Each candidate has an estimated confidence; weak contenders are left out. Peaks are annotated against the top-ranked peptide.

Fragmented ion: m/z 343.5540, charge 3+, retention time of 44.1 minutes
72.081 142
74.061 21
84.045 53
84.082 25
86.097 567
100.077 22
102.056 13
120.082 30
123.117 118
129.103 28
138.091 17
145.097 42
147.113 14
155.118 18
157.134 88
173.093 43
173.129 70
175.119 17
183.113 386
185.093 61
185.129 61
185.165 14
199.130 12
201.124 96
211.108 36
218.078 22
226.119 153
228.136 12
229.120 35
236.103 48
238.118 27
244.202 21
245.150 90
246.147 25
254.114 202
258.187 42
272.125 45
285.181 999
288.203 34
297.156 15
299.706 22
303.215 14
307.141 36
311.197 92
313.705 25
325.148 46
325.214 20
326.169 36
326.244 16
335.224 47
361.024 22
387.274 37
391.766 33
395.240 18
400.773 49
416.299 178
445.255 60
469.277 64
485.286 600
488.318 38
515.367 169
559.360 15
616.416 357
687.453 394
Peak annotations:
| m/z | ion |
|---|---|
| 86.097 | imm(L/I) |
| 687.453 | y6 |
| 616.416 | y5 |
| 416.299 | y3 |
| 515.367 | y4 |
| 72.081 | imm(V) |
| 201.124 | a2 |
| 84.045 | imm(E-18) |
| 400.773 | y7^2 |
| 335.224 | y6-18^2 |
| 258.187 | y4^2 |
| 211.108 | b2-18 |
| 229.120 | b2 |
| 391.766 | y7-18^2 |
| 129.103 | y1-18 |
| 84.082 | imm(K-17) |
| 299.706 | y5-18^2 |
| 74.061 | y1^2 |
| 147.113 | y1 |
| 303.215 | y2 |
| 102.056 | a1 |
Top candidate: EVIATVIRK, 0.99
Mods: none
Molecular formula: C46H85N13O13
Precursor error: +1.2 ppm
Cleavages seen: 7 of 8
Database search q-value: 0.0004
Measured neutral mass: 1027.640 Da
Order not fixed by the main ion series: E1-V2

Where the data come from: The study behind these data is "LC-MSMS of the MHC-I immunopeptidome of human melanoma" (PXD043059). The sample analysed here came from Homo sapiens. Conditions of this sample: extract: MHC class I immunoprecipitated peptides. Measurement was carried out with no protease digestion. Data acquired on orbitrap.